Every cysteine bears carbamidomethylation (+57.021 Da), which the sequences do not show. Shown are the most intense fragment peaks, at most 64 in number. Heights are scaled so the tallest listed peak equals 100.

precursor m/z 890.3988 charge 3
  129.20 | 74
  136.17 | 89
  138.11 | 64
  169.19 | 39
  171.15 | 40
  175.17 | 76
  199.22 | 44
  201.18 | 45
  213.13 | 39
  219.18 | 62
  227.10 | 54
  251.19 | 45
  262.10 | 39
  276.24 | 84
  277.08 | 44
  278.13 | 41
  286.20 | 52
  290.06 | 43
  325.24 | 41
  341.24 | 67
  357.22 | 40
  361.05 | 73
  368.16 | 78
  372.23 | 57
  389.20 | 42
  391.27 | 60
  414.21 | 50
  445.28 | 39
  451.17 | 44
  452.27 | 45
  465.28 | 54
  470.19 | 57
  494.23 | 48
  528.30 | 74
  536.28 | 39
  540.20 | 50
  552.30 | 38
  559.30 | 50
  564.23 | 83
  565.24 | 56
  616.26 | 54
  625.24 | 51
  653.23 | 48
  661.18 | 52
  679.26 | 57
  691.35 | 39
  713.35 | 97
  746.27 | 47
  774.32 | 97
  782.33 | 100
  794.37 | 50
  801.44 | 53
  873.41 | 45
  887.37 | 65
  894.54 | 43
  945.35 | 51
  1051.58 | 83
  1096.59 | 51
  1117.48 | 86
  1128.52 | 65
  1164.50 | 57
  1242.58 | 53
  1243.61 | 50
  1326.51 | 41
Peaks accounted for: [(278.13, "y2"), (391.27, "y3"), (528.30, "y4"), (691.35, "y5"), (1051.58, "y8"), (1164.50, "y9"), (368.16, "b3"), (540.20, "b5"), (653.23, "b6"), (782.33, "b7"), (945.35, "b8"), (1117.48, "b10"), (559.30, "b10²⁺"), (213.13, "b2-H2O"), (136.17, "imm Y")]
Candidate sequences:
1. MVHN(+0.98)GIEYGDM(+15.99)QLICEAYHLMK - good
Formula: C115H177N29O36S4; Theoretical neutral mass: 2668.1794 Da; Bonds covered: 12 of 21; Source protein: 6-phosphogluconate dehydrogenase, decarboxylating (PGD, P52209); Location: 185-206; Neutral mass: 2668.175 Da; Residues the ladder does not order: M1-H3, N4-G5, G9-D10, M11-L13, C15-A17, M21-K22

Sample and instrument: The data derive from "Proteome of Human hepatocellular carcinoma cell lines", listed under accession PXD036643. Derived from Homo sapiens. Recorded for this sample: run type: fraction series; strain: HCCLM3; material: cultured cells; health: hepatocellular carcinoma; medium: DMEM with 10% fetal bovine serum; extract: whole-cell lysate tryptic peptides, high-pH reversed-phase fractionated; fraction: 5. Digestion protease: trypsin. Spectra from Q Exactive HF, fragmentation method HCD. Fragments were measured at unit resolution, so match them within 0.5 m/z.